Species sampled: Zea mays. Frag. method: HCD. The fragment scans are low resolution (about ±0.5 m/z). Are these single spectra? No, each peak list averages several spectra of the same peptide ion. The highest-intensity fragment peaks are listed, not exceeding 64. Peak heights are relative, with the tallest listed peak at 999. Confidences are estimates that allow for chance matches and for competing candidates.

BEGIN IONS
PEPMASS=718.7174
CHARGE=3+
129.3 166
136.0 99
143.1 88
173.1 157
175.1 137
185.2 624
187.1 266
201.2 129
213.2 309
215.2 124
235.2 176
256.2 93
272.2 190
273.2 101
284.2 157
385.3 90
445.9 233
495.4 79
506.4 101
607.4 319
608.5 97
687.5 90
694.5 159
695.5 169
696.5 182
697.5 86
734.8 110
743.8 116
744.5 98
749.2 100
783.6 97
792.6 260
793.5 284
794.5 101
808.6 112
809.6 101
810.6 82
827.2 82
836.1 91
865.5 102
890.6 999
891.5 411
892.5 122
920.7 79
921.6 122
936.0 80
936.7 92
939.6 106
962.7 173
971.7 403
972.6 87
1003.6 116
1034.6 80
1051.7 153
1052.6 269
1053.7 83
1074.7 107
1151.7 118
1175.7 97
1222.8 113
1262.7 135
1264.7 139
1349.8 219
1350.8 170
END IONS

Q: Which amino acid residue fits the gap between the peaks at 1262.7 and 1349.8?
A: For a gap of 87.1, the match is serine (S), with residue mass 87.0.

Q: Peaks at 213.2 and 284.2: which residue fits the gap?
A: The difference is 71.0, which corresponds to alanine (A), residue mass 71.0.

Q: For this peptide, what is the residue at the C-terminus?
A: R, arginine.

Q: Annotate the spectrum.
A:
175.1 → y1 +R
506.4 → y4 +SMI
607.4 → y5 +T
793.5 → y6 +W
890.6 → y7 +P
445.9 → y7 2+
1003.6 → y8 +L
1074.7 → y9 +A
1175.7 → y10 +T
1262.7 → y11 +S
1349.8 → y12 +S
743.8 → y13 2+ +H
792.6 → y14 2+ +P
836.1 → y15 2+ +S
936.0 → y17 2+ +TV
971.7 → y18 2+ +A
213.2 → b2 +VL
284.2 → b3 +A
385.3 → b4 +T
1151.7 → b12
1264.7 → b13 +L
783.6 → y14-H2O 2+
827.2 → y15-H2O 2+
962.7 → y18-H2O 2+
185.2 → a2
256.2 → a3
608.5 → y5 13C
794.5 → y6 13C
891.5 → y7 13C
1350.8 → y12 13C

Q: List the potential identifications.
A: VLATVSPHSSTALPWTSMIR
Match probability: 99%
Not ruled out: none found

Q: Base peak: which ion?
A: The identity of the m/z 890.6 peak is y7: the last 7 residues (PWTSMIR), charge 1+.

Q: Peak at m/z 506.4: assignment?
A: m/z 506.4 is assigned as y4, that is, the last 4 residues (SMIR), charge 1+.